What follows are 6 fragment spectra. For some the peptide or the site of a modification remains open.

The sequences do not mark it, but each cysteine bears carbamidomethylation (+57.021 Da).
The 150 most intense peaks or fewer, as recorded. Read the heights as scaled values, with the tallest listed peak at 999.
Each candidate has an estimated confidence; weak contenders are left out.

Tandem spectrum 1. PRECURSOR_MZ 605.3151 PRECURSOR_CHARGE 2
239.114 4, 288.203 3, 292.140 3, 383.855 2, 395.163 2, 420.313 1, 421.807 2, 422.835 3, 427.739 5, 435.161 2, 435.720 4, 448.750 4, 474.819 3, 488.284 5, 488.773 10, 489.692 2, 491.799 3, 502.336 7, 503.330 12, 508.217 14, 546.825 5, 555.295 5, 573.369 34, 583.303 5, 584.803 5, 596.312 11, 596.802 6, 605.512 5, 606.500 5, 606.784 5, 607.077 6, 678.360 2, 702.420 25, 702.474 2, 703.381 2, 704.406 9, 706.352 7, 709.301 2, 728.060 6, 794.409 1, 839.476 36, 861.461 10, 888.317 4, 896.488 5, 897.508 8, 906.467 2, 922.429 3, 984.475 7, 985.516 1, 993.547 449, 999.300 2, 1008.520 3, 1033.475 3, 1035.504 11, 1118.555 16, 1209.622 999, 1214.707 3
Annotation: 1209.622 -> parent, 993.547 -> y8, 839.476 -> y6, 573.369 -> y4, 702.420 -> y5, 508.217 -> b5, 596.312 -> parent-18^2, 1035.504 -> b9, 488.773 -> y8-17^2, 706.352 -> internal PGHEAK(+86.04), 502.336 -> y3, 596.802 -> parent-17^2, 896.488 -> y7, 448.750 -> y7^2, 288.203 -> y2, 292.140 -> internal PGH, 922.429 -> b8
Shortlist:
1) TDPGHEAK(+86.04)IR	85%
2) none of these	15%
Modified residues: hydroxyisobutyrylation on K8
Share of listed intensity explained: 90%
Organism: Mus musculus
Observed mass: 1208.616 Da

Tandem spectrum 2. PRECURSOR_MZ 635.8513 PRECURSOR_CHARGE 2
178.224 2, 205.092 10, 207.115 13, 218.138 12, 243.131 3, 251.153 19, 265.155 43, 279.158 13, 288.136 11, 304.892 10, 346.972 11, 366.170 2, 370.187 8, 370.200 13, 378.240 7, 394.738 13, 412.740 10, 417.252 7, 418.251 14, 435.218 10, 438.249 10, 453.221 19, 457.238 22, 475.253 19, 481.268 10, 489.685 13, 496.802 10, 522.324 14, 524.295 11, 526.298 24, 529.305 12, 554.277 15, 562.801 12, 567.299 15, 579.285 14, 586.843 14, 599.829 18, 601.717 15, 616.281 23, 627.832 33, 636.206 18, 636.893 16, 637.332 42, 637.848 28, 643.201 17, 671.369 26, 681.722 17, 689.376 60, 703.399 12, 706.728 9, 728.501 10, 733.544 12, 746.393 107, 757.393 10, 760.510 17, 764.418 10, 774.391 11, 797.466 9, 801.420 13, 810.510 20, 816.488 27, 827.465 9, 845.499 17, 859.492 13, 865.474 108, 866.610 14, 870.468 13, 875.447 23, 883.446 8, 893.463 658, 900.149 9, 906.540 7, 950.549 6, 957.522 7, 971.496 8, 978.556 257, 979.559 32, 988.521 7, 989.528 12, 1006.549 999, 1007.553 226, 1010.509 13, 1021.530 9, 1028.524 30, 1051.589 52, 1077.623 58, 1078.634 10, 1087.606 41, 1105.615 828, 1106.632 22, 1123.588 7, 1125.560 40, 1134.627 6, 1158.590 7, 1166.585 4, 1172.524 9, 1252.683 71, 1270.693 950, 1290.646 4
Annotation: 1006.549 -> b8, 1270.693 -> parent, 1105.615 -> b9, 893.463 -> b7, 978.556 -> a8, 1007.553 -> b8 isotope, 865.474 -> a7, 746.393 -> b6, 689.376 -> b5, 1077.623 -> a9, 265.155 -> y2, 1087.606 -> b9-18, 979.559 -> a8 isotope, 671.369 -> b5-18, 875.447 -> b7-18, 251.153 -> b2, 370.200 -> b3-18, 989.528 -> b8-17, 1078.634 -> a9 isotope, 417.252 -> internal GFLV, 378.240 -> y3
Shortlist:
1) HLHSK(+86.04)GFLVF	90%
Modified residues: hydroxyisobutyrylation on K5
Share of listed intensity explained: 80%
Organism: Mus musculus
Observed mass: 1269.688 Da

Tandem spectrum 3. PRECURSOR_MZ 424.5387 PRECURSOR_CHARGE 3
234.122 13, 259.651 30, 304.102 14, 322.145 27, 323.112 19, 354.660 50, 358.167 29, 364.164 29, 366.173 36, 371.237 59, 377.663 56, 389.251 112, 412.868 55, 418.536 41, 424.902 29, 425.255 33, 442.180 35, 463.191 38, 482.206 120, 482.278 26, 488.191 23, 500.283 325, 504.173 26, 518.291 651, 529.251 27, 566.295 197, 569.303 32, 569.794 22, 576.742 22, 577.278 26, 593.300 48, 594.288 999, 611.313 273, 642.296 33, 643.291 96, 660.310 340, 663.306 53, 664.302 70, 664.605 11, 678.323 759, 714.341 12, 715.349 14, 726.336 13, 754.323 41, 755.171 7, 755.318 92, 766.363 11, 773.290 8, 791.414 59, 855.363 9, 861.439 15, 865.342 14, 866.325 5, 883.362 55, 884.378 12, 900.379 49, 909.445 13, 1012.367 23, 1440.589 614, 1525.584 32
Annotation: 594.288 -> b5, 678.323 -> y4, 518.291 -> y3, 660.310 -> y4-18, 500.283 -> y3-18, 566.295 -> a5, 389.251 -> y2, 371.237 -> y2-18, 791.414 -> y5, 377.663 -> b6^2, 883.362 -> b7, 418.536 -> parent-18^3, 754.323 -> b6, 463.191 -> b4-18, 366.173 -> b3, 442.180 -> b7^2, 259.651 -> y3^2, 504.173 -> internal DDLC, 865.342 -> b7-18, 855.363 -> a7
Shortlist:
1) LHDDLCEK(+86.04)R	90%
Modified residues: hydroxyisobutyrylation on K8
Share of listed intensity explained: 65%
Organism: Mus musculus
Observed mass: 1270.594 Da

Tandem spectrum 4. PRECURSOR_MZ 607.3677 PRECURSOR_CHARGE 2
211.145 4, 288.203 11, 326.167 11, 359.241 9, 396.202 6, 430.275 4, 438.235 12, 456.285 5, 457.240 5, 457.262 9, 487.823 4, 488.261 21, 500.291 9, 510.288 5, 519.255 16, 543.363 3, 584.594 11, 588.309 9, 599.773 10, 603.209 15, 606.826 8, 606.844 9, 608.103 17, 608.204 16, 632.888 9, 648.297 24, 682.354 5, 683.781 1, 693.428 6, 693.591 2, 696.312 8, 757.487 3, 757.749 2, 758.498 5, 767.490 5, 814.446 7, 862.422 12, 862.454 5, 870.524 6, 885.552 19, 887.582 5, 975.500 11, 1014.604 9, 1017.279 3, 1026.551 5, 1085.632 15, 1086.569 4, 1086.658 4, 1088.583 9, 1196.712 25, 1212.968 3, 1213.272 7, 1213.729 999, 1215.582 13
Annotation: 1213.729 -> parent, 885.552 -> y7, 1085.632 -> y9, 288.203 -> y2, 359.241 -> y3, 1014.604 -> y8, 457.240 -> b4, 430.275 -> y4, 757.487 -> y6, 543.363 -> y5
Shortlist:
1) KAEQK(+86.04)IAAIR	40%
2) none of these	60%
Observed mass: 1212.721 Da

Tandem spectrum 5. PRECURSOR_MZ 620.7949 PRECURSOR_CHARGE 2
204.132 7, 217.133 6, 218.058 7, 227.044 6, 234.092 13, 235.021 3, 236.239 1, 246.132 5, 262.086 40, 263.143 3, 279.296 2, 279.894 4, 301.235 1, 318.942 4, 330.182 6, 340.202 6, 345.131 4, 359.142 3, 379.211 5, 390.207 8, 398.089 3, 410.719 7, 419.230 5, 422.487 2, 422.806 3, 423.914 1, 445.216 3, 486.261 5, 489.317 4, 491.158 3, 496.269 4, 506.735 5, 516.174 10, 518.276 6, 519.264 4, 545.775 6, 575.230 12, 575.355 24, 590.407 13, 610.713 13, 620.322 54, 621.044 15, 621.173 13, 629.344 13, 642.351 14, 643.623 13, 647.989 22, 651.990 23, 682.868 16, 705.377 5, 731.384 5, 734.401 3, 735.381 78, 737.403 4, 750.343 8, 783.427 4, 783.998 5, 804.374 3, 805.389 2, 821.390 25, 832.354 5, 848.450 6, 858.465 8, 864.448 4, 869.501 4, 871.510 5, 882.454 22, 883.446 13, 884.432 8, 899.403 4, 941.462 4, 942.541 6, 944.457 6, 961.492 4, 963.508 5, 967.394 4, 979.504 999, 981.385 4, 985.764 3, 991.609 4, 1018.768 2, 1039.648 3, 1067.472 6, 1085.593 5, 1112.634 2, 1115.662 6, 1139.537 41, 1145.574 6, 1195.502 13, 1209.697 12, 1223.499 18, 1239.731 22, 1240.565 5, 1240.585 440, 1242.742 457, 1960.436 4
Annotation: 979.504 -> y7, 1240.585 -> parent, 735.381 -> y5, 1139.537 -> y8, 262.086 -> b2, 575.355 -> y4, 882.454 -> y6, 234.092 -> a2, 864.448 -> y6-18, 961.492 -> y7-18, 967.394 -> b7, 359.142 -> b3, 805.389 -> internal PFCSK(+86.04)V
Shortlist:
1) TCPFCSK(+86.04)VR	85%
2) none of these	15%
Modified residues: hydroxyisobutyrylation on K7
Share of listed intensity explained: 61%
Organism: Mus musculus
Observed mass: 1239.575 Da

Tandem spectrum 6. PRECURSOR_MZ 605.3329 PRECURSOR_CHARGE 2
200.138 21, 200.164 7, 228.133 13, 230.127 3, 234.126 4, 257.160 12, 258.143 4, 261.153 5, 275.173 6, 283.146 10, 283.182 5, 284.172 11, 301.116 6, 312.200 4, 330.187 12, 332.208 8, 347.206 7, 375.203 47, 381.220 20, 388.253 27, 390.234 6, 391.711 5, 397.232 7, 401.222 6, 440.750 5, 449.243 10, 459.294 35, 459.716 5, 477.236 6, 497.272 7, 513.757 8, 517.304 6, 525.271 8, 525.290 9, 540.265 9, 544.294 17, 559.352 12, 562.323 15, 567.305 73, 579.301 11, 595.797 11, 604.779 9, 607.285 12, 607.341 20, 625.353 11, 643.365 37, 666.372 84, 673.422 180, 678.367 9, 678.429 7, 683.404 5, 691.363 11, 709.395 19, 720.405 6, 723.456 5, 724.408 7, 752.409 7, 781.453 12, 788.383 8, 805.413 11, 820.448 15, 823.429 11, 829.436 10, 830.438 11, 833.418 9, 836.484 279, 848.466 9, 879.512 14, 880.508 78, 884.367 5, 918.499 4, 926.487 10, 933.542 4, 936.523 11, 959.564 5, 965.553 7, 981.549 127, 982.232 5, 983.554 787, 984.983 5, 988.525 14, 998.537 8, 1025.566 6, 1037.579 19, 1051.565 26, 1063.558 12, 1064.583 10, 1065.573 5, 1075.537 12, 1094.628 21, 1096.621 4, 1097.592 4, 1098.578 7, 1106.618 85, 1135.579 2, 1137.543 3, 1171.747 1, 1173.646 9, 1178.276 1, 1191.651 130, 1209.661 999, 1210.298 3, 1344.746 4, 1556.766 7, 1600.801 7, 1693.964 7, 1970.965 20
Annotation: 1209.661 -> parent, 981.549 -> y7, 666.372 -> y5, 880.508 -> y6, 567.305 -> y4, 643.365 -> b5, 1094.628 -> y8, 381.220 -> y3, 544.294 -> b4, 1063.558 -> b8, 284.172 -> y2, 625.353 -> b5-18, 829.436 -> b6, 926.487 -> b7, 440.750 -> y6^2
Shortlist:
1) DLTK(+86.04)VWPHK	40%
2) none of these	60%
Observed mass: 1208.651 Da

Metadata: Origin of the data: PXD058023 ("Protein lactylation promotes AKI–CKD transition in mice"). The sample was sourced from Mus musculus. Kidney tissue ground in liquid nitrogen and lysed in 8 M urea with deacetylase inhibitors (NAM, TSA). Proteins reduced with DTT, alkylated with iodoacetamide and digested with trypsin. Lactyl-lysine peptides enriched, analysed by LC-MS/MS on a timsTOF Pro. Protease for the digest: trypsin. Which instrument? timsTOF Pro. Processing: isotope clusters collapsed and converted to charge 1; other peaks left as measured.